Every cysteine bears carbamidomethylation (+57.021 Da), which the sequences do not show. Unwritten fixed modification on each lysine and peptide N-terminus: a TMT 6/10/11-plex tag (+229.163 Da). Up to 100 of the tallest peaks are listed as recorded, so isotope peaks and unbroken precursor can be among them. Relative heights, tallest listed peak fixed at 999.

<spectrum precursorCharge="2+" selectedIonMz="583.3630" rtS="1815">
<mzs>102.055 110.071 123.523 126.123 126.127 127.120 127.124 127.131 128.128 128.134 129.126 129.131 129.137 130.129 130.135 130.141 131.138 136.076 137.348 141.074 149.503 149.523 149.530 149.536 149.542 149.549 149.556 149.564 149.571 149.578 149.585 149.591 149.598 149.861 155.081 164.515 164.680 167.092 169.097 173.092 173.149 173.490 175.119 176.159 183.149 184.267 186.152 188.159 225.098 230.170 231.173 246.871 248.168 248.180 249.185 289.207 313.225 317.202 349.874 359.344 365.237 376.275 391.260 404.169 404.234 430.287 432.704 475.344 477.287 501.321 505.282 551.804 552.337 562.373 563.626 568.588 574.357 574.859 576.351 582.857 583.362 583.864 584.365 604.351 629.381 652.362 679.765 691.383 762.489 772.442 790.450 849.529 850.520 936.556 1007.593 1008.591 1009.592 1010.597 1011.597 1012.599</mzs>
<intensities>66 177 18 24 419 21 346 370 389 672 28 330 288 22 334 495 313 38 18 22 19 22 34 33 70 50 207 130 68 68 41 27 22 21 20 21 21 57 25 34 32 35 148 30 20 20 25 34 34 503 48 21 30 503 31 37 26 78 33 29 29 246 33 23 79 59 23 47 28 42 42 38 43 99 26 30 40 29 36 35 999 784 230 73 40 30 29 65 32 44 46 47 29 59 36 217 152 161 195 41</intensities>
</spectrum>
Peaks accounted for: 376.28 y1, 475.34 y2, 562.37 y3, 762.49 y5, 849.53 y6, 317.20 b1, 404.23 b2, 505.28 b3, 604.35 b4, 691.38 b5, 790.45 b6, 772.44 b6-H2O, 289.21 a1, 477.29 a3, 576.35 a4, 574.36 parent-H2O++, 583.36 parent++, 230.17 tag ion, 126.12 tag reporter, 126.13 tag reporter, 127.12 tag reporter, 127.12 tag reporter, 127.13 tag reporter, 128.13 tag reporter, 128.13 tag reporter, 129.13 tag reporter, 129.13 tag reporter, 129.14 tag reporter, 130.13 tag reporter, 130.14 tag reporter, 130.14 tag reporter, 131.14 tag reporter, 231.17 tag ion iso1, 574.86 parent-H2O++ iso1, 583.86 parent++ iso1, 584.37 parent++ iso2
Possible peptides:
- SSTVSVK - very strong
PTMs: only the fixed ones
Elemental formula: C45[13C]8H94N10[15N]2O16
Theoretical neutral mass: 1164.7120 Da
Share of listed intensity explained: 67%
Residues the ladder does not order: none

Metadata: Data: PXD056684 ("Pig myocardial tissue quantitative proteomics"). The sample was prepared from Sus scrofa domesticus. The sample: strain: Large White; material: myocardial tissue. Proteolysis: trypsin. MS instrument: Orbitrap Fusion | fragmentation: HCD.